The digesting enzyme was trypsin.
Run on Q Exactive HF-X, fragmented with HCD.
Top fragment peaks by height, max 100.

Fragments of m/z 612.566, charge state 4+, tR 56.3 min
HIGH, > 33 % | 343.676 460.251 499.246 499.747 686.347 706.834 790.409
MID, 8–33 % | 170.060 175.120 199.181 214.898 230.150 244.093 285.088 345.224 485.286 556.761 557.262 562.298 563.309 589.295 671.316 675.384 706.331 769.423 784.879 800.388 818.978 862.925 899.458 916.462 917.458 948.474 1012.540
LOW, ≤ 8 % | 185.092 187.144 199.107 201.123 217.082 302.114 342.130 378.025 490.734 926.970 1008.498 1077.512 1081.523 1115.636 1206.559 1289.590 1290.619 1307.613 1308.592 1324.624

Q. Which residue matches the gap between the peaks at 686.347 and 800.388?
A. It works out to 114.041, which fits asparagine (N) (residue mass 114.043).

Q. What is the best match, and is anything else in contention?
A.
- LRYEIDTGEETKLVNPEDVAR, almost certain, 99%

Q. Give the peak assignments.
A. y6 (686.35), y4 (460.25), b6 (790.41), y6++ (343.68), b4 (562.30), y7 (800.39), y5 (589.30), y1 (175.12), y3 (345.22), b5 (675.38), y8 (899.46), y9 (1012.54), b8 (948.47), b11 (1307.61), b10 (1206.56), b9 (1077.51), PED internal (342.13), b11-H2O (1289.59)